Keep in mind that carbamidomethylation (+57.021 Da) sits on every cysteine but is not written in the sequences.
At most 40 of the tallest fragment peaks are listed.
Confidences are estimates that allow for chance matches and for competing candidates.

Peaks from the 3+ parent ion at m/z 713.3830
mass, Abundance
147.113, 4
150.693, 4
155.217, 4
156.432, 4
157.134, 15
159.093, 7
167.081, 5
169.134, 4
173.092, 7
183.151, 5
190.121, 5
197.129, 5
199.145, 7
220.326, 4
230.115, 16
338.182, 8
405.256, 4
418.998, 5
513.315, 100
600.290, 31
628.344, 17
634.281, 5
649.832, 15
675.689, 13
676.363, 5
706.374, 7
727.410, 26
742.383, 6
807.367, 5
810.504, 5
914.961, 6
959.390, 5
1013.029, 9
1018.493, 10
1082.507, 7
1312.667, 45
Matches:
* IPVLHLHGSQDDVVDPALGR - strong, 90%
PTMs: none | Elemental formula: C94H152N28O29 | Theoretical neutral mass: 2137.1280 Da | Bond coverage: 7 of 19 | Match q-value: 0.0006 | Observed mass: 2137.127 Da | Residues whose order the peaks leave open: P2-V3, L4-H7, G8-D12, P16-R20
Interpreted peaks:
int PV-CO: 169.134
a2+: 183.151
int PV: 197.129
int VV: 199.145
y5+: 513.315
y6+: 628.344
y19+++: 675.689
b13++: 706.374
y7+: 727.410
b7+: 810.504
y17++: 914.961
y19++: 1013.029
b12+: 1312.667

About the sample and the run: The biological source of the sample is Pseudomonas aeruginosa BWHPSA046. Recorded for this sample: strain: PAO1; material: total cell lysate; extract: streptavidin enrichment of desthiobiotin-clicked proteins. Protein cleavage by trypsin. Mass spectrometer used: Q Exactive Plus. The peak lists were processed by MaxQuant, which moves fragments of known charge to their 1+ m/z.